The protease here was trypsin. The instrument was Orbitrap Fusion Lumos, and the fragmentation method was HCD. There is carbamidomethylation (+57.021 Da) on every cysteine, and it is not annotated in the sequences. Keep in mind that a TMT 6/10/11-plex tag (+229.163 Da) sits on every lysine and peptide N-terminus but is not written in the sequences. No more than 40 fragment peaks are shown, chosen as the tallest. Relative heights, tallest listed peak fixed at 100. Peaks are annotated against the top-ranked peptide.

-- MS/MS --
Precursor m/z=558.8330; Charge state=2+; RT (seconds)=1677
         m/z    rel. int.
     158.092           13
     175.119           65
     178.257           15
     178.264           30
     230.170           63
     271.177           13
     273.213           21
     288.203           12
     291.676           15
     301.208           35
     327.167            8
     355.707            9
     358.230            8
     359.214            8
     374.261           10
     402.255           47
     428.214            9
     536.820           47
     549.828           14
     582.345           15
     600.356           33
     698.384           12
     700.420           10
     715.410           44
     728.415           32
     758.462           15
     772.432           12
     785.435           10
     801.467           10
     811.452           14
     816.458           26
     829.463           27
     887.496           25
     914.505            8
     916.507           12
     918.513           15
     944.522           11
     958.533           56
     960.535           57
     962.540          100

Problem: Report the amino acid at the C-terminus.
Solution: Arginine, written R.

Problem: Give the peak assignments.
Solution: y1 +R = 175.119, y2 +L = 288.203, y6 = 715.410, y7 +T = 816.458, b1 +A = 301.208, b2 +T = 402.255, b4 +PT = 600.356, b5 +Q = 728.415, b6 +T = 829.463, y1-NH3 = 158.092, y2-NH3 = 271.177, y6-NH3 = 698.384, b4-H2O = 582.345, b6-H2O = 811.452, a1 = 273.213, a2 = 374.261, a5 = 700.420, a6 = 801.467, precursor-H2O^2 = 549.828, int. PTQ = 327.167, int. TPTQ = 428.214, whole tag = 230.170

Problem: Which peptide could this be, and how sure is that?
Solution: ATPTQTLR, very high, 99%

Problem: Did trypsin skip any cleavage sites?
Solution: Missed cleavages: none.